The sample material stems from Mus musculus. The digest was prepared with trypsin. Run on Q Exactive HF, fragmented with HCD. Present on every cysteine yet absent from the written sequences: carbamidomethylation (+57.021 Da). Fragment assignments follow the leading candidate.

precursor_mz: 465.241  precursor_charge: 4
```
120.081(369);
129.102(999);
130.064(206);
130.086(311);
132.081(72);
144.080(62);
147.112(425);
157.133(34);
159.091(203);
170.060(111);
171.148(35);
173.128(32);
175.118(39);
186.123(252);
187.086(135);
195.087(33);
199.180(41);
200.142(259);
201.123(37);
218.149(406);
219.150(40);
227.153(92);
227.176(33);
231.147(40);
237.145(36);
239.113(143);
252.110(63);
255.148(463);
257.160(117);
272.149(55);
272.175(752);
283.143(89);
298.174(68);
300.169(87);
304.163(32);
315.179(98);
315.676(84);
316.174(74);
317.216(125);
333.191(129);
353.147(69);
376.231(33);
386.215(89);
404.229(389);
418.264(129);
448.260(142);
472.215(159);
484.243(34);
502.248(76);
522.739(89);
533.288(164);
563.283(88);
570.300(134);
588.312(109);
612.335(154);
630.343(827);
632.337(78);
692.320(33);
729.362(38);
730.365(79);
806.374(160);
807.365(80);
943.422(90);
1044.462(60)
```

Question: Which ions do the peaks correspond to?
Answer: y1-H2O at 129.102; y1 at 147.112; y2 at 218.149; b4 at 404.229; b3-H2O++ at 120.081; y1-NH3 at 130.086; y7 at 806.374; y8++ at 472.215; y4 at 448.260; b6-H2O at 570.300; internal GKF at 333.191; y3 at 317.216; b3 at 257.160; b6 at 588.312; y8 at 943.422; b4-H2O at 386.215; y9++ at 522.739; y5 at 563.283; internal PSL at 298.174; y9 at 1044.462; y2-NH3 at 201.123; b5-NH3 at 484.243; y6 at 692.320; a4 at 376.231

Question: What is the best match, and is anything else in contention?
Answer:
* AGKFPSLLTHNEN(deam)MVAK (prob. 0.98)

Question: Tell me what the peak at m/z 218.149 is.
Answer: For m/z 218.149, the assignment is y2: the last 2 residues (AK), charge 1+.

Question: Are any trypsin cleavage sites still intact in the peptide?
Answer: The sequence shows 1: after K3.